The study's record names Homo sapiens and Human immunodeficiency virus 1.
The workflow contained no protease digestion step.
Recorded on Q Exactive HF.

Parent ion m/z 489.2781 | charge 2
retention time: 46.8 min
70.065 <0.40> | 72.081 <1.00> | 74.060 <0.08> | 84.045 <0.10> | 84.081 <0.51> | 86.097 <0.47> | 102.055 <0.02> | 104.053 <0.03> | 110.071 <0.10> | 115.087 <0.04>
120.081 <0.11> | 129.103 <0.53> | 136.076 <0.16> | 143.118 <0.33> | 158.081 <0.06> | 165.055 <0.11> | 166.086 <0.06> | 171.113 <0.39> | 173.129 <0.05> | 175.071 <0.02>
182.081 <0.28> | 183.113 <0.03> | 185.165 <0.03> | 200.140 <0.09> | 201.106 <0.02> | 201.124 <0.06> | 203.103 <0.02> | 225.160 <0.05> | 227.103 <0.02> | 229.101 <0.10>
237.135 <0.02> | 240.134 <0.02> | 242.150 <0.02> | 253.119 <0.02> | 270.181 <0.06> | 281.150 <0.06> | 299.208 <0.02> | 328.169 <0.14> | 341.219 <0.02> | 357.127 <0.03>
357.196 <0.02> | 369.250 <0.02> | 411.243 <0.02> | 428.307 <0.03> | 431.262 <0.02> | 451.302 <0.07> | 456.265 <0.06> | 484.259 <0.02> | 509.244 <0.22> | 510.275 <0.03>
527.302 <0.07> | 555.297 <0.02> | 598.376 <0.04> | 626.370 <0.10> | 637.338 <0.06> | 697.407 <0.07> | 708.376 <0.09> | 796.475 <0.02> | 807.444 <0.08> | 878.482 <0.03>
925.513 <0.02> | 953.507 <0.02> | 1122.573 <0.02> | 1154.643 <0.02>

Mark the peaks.
182.081,y1 +Y
281.150,y2 +V
509.244,y4 +PM
637.338,y5 +K
708.376,y6 +A
807.444,y7 +V
878.482,y8 +A
171.113,b2 +VA
270.181,b3 +V
341.219,b4 +A
697.407,b7 +KPM
796.475,b8 +V
451.302,b5-H2O
143.118,a2
200.140,internal AK
201.106,internal PM-CO
229.101,internal PM
242.150,internal AVA
299.208,internal VAK
328.169,internal PMV
357.196,internal KPM
456.265,internal KPMV
70.065,imm. P
72.081,imm. V
84.081,imm. K-NH3
104.053,imm. M
136.076,imm. Y

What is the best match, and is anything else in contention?
VAVAKPMVY (prob. 0.99)

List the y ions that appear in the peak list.
y1, y2, y4, y5, y6, y7 and y8.